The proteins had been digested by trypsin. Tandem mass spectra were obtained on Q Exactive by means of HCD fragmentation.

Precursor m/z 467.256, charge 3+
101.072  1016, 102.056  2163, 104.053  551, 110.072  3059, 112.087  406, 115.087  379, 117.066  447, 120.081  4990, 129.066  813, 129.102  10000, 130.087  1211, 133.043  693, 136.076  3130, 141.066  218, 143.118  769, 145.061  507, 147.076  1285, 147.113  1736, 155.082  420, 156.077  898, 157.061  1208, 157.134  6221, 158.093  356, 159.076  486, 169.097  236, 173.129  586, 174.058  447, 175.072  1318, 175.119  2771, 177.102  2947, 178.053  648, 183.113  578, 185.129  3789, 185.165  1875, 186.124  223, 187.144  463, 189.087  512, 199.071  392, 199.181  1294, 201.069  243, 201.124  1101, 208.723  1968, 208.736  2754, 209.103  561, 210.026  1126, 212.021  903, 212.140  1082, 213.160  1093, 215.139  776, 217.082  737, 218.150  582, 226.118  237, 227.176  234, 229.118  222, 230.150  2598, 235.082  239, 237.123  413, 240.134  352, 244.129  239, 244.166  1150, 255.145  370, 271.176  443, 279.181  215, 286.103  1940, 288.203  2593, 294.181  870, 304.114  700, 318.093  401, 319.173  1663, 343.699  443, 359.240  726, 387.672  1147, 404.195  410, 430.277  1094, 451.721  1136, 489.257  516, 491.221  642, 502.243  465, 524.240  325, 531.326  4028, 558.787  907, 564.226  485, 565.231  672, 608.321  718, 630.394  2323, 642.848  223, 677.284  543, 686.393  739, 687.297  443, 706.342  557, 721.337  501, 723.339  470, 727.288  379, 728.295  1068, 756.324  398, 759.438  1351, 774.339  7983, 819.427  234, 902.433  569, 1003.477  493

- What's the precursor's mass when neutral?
  1398.746 Da [(m/z − 1.00728) × 3].

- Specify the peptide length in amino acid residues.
  Length: 14 residues.

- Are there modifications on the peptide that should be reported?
  Negative.

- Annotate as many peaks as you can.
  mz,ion
175.119,y1 +R
319.173,y3 +GS
491.221,y5 +GD
677.284,y7 +GE
774.339,y8 +P
387.672,y8^2
902.433,y9 +K
451.721,y9^2
1003.477,y10 +T
502.243,y10^2
558.787,y11^2 +L
608.321,y12^2 +V
185.129,b2 +AL
158.093,y1-17
756.324,y8-18
157.134,a2
102.056,E immonium
112.087,R-17 immonium

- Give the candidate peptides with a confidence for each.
  ALVLTKPGEGDGSR
Chance of being right: 99%
Runners-up: n/a

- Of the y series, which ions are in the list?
  y1, y3, y5, y7, y8, y9, y10, y11 and y12.

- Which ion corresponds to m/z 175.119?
  m/z 175.119 is y1: the last residue (R), charge 1+.

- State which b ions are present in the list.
  b2.

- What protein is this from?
  Ig-like domain-containing protein (BOX15_Mlig028090g5, A0A267FPH8), residues 1127 to 1140; it is shared, with other genes numbering 2.